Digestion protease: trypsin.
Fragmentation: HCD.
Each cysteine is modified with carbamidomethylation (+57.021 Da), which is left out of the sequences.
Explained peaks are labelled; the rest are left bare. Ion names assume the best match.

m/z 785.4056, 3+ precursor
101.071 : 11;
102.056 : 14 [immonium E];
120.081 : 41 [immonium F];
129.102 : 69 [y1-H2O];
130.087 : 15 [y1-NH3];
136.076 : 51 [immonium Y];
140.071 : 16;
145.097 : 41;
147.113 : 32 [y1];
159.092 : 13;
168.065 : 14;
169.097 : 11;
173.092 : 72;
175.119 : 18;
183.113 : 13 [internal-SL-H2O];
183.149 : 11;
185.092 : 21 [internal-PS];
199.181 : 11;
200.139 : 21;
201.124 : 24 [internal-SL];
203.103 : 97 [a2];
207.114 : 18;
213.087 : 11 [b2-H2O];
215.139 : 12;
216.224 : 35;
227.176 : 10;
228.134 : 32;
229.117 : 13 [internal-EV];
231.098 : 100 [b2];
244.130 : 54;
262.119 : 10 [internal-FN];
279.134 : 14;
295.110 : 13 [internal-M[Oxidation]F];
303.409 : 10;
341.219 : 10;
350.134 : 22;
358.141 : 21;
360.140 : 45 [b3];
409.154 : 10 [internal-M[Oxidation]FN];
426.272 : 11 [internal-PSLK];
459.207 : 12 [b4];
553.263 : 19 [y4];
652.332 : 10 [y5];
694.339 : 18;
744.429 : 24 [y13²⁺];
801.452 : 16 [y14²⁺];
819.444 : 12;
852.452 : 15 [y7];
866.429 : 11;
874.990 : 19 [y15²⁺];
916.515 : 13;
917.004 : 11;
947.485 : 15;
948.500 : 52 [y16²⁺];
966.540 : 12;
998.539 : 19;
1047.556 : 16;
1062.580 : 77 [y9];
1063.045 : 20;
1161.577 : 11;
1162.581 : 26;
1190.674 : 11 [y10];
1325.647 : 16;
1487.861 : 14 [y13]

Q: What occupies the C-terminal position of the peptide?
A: Lysine [K].

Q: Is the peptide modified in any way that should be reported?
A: Yes, this peptide has oxidation on M5.

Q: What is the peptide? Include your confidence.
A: TEEVM[Oxidation]FNPSLKPLSLVNYEK (confident, 99%)